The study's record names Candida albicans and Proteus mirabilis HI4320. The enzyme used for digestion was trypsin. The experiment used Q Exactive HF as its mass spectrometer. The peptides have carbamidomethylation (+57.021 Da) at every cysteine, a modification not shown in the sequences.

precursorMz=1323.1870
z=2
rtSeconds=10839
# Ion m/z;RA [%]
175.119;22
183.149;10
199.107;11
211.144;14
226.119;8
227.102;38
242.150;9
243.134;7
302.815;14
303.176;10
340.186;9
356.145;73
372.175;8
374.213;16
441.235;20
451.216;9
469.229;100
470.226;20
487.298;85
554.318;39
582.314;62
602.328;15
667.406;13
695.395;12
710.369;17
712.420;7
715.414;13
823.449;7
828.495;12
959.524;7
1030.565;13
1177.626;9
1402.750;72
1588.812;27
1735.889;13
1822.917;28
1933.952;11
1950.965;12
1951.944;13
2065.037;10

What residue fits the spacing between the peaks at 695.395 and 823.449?
They sit 128.054 apart, and that matches glutamine (Q) (residue mass 128.059).

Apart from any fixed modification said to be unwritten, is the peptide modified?
No, there is none to report.

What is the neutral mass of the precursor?
2644.359 Da [(m/z − 1.00728) × 2].

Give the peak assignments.
175.119 y1 | 303.176 y2 | 374.213 y3 | 487.298 y4 | 602.328 y5 | 715.414 y6 | 828.495 y7 | 959.524 y8 | 1030.565 y9 | 1177.626 y10 | 1402.750 y12 | 1588.812 y14 | 1735.889 y15 | 1822.917 y16 | 1950.965 y17 | 211.144 b2 | 340.186 b3 | 469.229 b4 | 582.314 b5 | 695.395 b6 | 823.449 b7 | 1933.952 y17-NH3 | 451.216 b4-H2O | 183.149 a2 | 441.235 a4 | 554.318 a5 | 667.406 a6 | 199.107 internal PE-CO | 226.119 internal PQ | 227.102 internal PE | 242.150 internal LQ | 243.134 internal EL | 356.145 internal PEE | 372.175 internal EEL | 710.369 internal PEELLQ

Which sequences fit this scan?
IPEELLQSFGEPQFAMLLDLAQR [firm]

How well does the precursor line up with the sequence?
Calculation gives m/z 1323.1858, hence an error of +0.9 ppm.

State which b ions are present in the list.
b2, b3, b4, b5, b6 and b7.